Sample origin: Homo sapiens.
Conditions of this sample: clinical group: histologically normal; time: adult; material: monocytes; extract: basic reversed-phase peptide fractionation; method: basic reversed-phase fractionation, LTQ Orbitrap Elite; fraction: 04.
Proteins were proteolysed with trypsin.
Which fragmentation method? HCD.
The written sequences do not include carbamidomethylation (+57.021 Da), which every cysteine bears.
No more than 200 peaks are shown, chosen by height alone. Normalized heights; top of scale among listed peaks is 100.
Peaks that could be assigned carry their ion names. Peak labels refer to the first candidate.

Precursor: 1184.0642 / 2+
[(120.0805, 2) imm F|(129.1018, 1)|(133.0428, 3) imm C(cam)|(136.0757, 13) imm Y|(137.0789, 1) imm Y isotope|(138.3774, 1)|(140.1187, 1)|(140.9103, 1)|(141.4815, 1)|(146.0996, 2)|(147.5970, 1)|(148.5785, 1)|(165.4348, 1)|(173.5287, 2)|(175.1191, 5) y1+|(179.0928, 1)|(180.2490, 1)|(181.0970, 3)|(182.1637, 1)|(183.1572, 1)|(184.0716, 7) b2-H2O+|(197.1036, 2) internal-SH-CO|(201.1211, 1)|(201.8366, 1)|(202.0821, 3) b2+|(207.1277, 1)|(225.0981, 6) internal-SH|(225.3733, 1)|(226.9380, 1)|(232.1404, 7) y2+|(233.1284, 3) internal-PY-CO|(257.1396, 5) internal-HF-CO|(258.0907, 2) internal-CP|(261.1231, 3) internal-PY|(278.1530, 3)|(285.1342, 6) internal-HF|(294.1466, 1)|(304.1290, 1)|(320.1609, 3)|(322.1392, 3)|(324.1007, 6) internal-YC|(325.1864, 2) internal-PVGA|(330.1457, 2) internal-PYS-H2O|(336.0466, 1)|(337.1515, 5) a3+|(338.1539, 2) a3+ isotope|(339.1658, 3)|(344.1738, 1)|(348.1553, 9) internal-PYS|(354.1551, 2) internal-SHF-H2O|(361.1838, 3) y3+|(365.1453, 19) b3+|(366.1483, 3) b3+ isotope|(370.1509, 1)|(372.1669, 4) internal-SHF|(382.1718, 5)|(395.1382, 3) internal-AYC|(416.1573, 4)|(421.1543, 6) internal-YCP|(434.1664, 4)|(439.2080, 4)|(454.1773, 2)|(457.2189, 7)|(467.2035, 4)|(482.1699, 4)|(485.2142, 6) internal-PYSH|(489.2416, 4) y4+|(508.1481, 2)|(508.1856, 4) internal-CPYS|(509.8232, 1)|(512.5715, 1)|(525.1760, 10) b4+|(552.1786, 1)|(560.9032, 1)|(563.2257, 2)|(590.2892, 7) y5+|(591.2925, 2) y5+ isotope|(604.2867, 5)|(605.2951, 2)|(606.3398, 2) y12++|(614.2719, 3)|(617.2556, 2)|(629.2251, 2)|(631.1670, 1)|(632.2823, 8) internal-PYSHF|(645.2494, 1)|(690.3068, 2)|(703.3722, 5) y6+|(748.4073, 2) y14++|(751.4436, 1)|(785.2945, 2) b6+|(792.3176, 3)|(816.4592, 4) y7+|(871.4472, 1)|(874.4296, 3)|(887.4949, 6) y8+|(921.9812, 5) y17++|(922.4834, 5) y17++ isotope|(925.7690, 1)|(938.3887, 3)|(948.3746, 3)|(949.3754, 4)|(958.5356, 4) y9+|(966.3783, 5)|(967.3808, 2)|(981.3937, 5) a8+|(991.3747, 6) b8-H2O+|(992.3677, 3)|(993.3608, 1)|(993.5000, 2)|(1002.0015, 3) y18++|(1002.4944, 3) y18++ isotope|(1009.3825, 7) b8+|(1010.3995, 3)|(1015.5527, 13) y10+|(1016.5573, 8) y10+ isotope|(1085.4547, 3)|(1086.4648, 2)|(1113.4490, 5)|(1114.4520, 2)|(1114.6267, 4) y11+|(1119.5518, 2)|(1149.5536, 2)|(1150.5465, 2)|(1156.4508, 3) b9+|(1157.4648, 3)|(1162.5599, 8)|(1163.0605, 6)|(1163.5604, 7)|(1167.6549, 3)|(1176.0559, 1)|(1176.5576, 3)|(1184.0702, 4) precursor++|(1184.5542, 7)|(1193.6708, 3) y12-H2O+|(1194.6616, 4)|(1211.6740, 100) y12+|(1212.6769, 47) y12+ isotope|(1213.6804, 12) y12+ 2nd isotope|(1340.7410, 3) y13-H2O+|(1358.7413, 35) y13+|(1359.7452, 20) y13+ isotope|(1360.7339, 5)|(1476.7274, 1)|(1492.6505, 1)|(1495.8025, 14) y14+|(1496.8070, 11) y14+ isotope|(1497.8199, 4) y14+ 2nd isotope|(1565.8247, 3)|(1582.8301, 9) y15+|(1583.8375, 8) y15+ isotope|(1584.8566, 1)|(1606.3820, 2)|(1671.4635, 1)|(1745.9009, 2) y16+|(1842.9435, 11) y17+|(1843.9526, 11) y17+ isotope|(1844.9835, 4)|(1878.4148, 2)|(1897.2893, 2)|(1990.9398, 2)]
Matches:
1. (carb)-SAYCPYSHFPVGAALLTQEGR (confidence 0.99)
Monoisotopic mass: 2366.1114 Da
Explained intensity: 71%
Cleavages seen: 19 of 20
From protein: Cytidine deaminase (CDA, P32320)
Neutral mass: 2366.114 Da
Order taken from the database: S1-A2